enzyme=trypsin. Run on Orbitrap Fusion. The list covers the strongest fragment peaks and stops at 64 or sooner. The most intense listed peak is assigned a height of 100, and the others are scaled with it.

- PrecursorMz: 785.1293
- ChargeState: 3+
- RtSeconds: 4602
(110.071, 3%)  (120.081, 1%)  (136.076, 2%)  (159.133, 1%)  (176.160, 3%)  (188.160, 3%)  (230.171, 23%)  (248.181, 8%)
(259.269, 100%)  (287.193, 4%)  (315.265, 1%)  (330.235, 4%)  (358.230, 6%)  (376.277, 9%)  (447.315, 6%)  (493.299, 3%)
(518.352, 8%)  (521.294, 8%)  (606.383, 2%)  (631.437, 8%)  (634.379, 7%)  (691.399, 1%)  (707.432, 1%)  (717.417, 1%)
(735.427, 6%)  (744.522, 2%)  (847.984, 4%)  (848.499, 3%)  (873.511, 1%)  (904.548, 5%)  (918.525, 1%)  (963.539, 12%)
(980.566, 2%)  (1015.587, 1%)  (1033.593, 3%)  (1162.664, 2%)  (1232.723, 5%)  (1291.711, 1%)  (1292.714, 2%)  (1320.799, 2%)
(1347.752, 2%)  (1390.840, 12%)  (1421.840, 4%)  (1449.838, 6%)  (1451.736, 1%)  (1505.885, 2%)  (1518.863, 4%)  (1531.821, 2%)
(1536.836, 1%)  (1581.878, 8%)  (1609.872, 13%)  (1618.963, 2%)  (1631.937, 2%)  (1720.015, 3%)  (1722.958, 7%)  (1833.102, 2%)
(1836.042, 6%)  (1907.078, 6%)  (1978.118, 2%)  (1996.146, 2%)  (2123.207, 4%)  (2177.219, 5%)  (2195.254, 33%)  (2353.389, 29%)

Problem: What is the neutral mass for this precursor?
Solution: 2352.366 Da. Working: subtract the proton mass 1.00728 from the m/z, then multiply by 3.

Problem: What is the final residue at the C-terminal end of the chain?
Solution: Lysine [K].

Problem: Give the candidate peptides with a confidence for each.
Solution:
#1 (tmt)-GAYLTLDK(tmt)EC(cam)ILAAK(tmt) (near certain)

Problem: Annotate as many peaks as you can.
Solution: precursor (2353.389); tag ion (230.171); b10 (1609.872); b7 (963.539); y1 (376.277); b3 (521.294); y3 (518.352); a10 (1581.878); y4 (631.437); b11 (1722.958); b4 (634.379); b12 (1836.042); b5 (735.427); y2 (447.315); b9 (1449.838); b13 (1907.078); b2 (358.230); y6 (904.548); a2 (330.235); a9 (1421.840); b1 (287.193); a3 (493.299); y11 (1720.015); y7 (1033.593); b14 (1978.118); b8 (1320.799); y13 (1996.146); y5 (744.522); Imm-Y (136.076); y12 (1833.102); y9 (1505.885); y10 (1618.963); a4 (606.383); b12²⁺ (918.525); b5-H2O (717.417); y7-H2O (1015.587); a5 (707.432)

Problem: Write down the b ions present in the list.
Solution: b1, b2, b3, b4, b5, b7, b8, b9, b10, b11, b12, b13 and b14.

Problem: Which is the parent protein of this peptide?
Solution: Uncharacterized protein YlxR (ylxR, P32728), residues 47 to 61.